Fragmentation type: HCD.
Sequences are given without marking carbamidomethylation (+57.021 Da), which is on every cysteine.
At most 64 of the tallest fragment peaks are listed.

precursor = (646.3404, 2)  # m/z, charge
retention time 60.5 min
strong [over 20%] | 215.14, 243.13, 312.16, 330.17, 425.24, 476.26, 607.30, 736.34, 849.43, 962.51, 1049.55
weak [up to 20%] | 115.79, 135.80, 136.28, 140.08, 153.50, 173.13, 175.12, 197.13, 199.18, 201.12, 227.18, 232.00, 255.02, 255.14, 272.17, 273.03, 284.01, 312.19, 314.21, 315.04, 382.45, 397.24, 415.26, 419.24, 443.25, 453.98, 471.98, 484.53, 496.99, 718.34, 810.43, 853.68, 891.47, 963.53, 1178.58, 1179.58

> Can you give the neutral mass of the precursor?
1290.666 Da = 2 × (m/z − 1.00728).

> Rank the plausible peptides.
LESLIEMGFPR (prob. 99%)

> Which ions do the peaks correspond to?
173.13 = int(SL-CO); 175.12 = y1; 199.18 = int(LI-CO); 201.12 = int(SL); 215.14 = a2; 227.18 = int(LI); 243.13 = b2; 255.14 = y2-NH3; 272.17 = y2; 312.16 = b3-H2O; 314.21 = int(SLI); 330.17 = b3; 415.26 = a4; 419.24 = y3; 425.24 = b4-H2O; 443.25 = b4; 476.26 = y4; 607.30 = y5; 718.34 = y6-H2O; 736.34 = y6; 849.43 = y7; 962.51 = y8; 1049.55 = y9; 1178.58 = y10

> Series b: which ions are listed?
b2, b3 and b4.

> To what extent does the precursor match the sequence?
From the calculated m/z, 646.3394, an error of +1.6 ppm follows.